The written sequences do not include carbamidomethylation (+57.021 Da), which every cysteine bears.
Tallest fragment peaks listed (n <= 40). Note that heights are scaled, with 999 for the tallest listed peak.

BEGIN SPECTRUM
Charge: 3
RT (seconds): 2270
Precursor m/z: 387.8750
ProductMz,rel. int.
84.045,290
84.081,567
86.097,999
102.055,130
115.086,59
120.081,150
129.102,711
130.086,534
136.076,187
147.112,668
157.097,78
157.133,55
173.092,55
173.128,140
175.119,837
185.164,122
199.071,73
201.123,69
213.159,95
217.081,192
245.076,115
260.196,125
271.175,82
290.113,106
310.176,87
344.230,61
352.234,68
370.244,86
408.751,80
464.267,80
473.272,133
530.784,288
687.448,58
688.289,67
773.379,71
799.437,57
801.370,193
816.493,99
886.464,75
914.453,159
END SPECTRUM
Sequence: TDEEARSLLK
How sure: 0.99
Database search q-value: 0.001
Assignments: {"y1": 147.112, "y2": 260.196, "y6": 687.448, "y6++": 344.230, "y7": 816.493, "y7++": 408.751, "y8++": 473.272, "y9++": 530.784, "b2": 217.081, "y1-H2O": 129.102, "y1-NH3": 130.086, "y8-H2O++": 464.267, "b2-H2O": 199.071, "internal SL-CO": 173.128, "internal SL": 201.123, "internal DE": 245.076, "E-H2O immonium": 84.045, "K-NH3 immonium": 84.081, "L/I immonium": 86.097, "E immonium": 102.055}

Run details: Sample conditions: organism: Homo sapiens; material: dental calculus (archaeological). The proteins underwent trypsin digestion. MS2 spectra: HCD, acquired on Q Exactive Plus.